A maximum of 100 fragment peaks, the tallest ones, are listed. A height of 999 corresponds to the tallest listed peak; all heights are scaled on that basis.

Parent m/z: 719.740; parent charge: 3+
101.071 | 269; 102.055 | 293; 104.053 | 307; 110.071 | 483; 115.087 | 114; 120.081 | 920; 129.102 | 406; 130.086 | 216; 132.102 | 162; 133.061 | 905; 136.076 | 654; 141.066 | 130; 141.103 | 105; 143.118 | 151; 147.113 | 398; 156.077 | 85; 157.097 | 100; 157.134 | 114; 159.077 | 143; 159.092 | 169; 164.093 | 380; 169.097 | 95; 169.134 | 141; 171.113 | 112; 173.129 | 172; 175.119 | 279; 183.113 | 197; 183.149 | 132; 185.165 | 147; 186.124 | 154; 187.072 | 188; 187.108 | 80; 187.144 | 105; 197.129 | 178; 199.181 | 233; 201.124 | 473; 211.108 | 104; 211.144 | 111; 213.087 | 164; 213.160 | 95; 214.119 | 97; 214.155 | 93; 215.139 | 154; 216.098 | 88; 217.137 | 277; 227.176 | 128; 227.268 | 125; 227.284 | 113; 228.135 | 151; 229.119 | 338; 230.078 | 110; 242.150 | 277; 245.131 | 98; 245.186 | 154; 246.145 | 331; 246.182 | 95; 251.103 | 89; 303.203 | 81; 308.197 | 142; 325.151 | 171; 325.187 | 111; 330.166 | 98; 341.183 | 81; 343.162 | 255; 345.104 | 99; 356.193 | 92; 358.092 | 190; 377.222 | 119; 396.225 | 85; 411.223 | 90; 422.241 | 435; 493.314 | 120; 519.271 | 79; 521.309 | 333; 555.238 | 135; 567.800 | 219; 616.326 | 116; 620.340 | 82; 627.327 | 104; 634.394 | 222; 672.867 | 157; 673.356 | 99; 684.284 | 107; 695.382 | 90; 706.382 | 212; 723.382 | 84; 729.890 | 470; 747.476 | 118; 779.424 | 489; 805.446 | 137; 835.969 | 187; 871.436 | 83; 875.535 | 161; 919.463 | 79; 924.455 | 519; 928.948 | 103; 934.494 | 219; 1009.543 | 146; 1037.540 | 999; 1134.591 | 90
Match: LNDQRPAELPPLNVLIQIN - confident, 99%
Calculated mass: 2156.1954 Da | Matched intensity: 38% | Bonds covered: 13 of 18 | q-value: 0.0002 | Precursor neutral mass: 2156.198 Da
Fragment matches: 101.071: immonium Q; 102.055: immonium E; 133.061: y1; 211.108: b2-NH3; 228.135: b2; 229.119: y2-NH3; 246.145: y2; 308.197: int LPP; 325.151: b3-H2O; 325.187: int PLN; 343.162: b3; 356.193: y3-H2O; 411.223: int PAEL; 422.241: int PPLN; 519.271: b9^2; 521.309: int PPLNV; 567.800: b10^2; 616.326: b11^2; 627.327: b5; 634.394: int PPLNVL; 672.867: b12^2; 729.890: b13^2; 779.424: b14^2; 835.969: b15^2; 924.455: b8; 1009.543: a9; 1037.540: b9; 1134.591: b10

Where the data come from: Enzyme used for proteolysis: trypsin. Precursors were fragmented using HCD.